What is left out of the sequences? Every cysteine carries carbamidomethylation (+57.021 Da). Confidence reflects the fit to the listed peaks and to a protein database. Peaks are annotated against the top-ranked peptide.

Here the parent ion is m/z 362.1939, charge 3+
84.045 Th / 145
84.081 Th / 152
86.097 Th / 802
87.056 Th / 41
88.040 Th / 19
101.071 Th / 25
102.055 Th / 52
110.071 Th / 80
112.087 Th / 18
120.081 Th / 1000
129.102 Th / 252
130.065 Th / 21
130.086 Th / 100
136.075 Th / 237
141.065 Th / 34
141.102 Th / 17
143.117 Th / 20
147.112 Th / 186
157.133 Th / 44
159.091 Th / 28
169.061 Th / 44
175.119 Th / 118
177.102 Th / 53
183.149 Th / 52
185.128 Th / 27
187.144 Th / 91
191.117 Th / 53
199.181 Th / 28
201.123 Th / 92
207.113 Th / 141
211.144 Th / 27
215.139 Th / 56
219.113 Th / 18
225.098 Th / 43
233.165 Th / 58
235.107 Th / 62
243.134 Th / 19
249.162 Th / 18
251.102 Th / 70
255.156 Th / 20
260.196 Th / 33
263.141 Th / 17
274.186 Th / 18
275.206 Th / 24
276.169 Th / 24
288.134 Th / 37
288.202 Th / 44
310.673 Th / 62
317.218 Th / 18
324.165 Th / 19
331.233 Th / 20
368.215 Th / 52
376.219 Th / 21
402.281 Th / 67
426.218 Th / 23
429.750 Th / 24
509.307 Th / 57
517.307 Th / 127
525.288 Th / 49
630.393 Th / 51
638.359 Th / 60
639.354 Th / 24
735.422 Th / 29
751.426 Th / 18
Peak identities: 84.045 is Imm-E-H2O, 84.081 is Imm-K-NH3, 86.097 is Imm-L/I, 102.055 is a1, 120.081 is Imm-F, 129.102 is y1-H2O, 130.086 is y1-NH3, 147.112 is y1, 169.061 is b2-H2O, 207.113 is int SF-CO, 215.139 is int LE-CO, 235.107 is int SF, 243.134 is int LE, 255.156 is y4++, 275.206 is y2, 276.169 is int FK, 310.673 is y5-H2O++, 376.219 is y6++, 509.307 is y4, 751.426 is y6
Call: EGFLESFKK
How sure: almost certain, 99%
Other candidates: n/a
Mods: none
Formula: C51H77N11O15
Intensity explained: 61%
Cleavages seen: 4 of 8
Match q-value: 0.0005
Neutral mass: 1083.560 Da

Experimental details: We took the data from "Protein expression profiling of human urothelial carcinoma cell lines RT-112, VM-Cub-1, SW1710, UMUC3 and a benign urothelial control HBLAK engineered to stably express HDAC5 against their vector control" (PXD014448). Sample species: Homo sapiens. Sample conditions: strain: HBLAK; material: cultured cells; genotype: empty vector control; health: benign urothelial; medium: CnT-Prime epithelial culture medium. The enzyme used for digestion was trypsin. Which instrument and fragmentation? Q Exactive and HCD.